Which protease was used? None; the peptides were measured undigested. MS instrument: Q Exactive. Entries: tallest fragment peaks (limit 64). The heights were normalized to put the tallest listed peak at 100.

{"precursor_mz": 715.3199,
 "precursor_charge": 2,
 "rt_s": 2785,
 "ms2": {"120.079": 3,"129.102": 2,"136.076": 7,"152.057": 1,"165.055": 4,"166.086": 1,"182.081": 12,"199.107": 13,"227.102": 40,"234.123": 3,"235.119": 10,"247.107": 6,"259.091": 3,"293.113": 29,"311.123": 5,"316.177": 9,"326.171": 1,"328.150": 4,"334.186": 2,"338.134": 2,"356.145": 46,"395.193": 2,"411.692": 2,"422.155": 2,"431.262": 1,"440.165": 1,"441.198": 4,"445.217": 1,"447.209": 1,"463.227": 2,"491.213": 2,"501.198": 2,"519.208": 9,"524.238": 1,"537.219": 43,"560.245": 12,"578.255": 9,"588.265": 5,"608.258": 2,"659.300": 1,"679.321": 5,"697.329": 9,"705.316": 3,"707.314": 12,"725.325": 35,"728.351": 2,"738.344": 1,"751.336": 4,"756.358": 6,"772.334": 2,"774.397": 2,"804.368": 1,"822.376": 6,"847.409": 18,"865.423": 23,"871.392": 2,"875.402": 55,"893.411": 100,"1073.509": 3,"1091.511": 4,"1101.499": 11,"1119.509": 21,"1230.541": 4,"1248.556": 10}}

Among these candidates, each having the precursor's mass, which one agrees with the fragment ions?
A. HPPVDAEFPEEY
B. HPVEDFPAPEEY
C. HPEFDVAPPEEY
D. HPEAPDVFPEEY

Chosen: B (HPVEDFPAPEEY). Number of matched b and y ions: 9 for A, 17 for B, 12 for C and 9 for D.

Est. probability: 99%
Fragment annotation:
mz,ion
182.081,y1
311.123,y2
440.165,y3
537.219,y4
608.258,y5
705.316,y6
235.119,b2
334.186,b3
463.227,b4
578.255,b5
725.325,b6
822.376,b7
411.692,b7(2+)
893.411,b8
447.209,b8(2+)
1119.509,b10
1248.556,b11
293.113,y2-18
422.155,y3-18
519.208,y4-18
316.177,b3-18
445.217,b4-18
560.245,b5-18
707.314,b6-18
804.368,b7-18
875.402,b8-18
1101.499,b10-18
1230.541,b11-18
697.329,a6
865.423,a8
1091.511,a10
199.107,int(PE-28)
227.102,int(PE)
259.091,int(EE)
326.171,int(PVE)
338.134,int(PEE-18)
356.145,int(PEE)
395.193,int(PAPE)
441.198,int(PVED)
491.213,int(VEDF)
588.265,int(PVEDF)
120.079,Imm-F
136.076,Imm-Y